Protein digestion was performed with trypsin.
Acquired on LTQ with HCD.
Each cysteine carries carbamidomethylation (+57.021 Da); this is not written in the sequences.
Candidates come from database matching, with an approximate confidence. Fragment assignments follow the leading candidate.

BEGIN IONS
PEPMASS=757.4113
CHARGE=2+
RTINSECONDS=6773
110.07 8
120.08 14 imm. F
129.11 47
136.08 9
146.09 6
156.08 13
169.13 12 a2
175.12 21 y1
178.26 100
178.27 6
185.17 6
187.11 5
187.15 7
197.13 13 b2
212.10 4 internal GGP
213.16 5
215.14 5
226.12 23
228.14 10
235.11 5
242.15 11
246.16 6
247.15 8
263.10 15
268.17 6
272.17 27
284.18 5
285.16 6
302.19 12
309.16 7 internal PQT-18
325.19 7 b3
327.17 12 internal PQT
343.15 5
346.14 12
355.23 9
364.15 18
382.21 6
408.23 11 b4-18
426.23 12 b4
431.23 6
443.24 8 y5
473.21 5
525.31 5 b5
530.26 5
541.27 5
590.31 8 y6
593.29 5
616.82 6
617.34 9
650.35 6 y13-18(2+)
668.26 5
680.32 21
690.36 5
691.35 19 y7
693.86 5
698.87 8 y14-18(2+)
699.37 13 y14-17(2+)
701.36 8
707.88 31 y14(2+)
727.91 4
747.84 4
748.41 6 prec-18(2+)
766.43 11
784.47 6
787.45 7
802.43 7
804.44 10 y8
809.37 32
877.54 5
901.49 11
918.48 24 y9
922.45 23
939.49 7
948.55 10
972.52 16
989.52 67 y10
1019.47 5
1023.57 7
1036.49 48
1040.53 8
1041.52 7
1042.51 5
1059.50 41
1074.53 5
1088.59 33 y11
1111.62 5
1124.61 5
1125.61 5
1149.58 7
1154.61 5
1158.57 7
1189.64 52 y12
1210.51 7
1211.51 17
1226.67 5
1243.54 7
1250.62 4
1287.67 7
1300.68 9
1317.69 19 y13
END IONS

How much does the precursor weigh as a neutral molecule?
The calculation (m/z − 1.00728) × 2 returns 1512.808 Da.

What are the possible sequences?
VPQTVANLTFGGPGR
Conf.: 0.99
Other possibilities: nothing close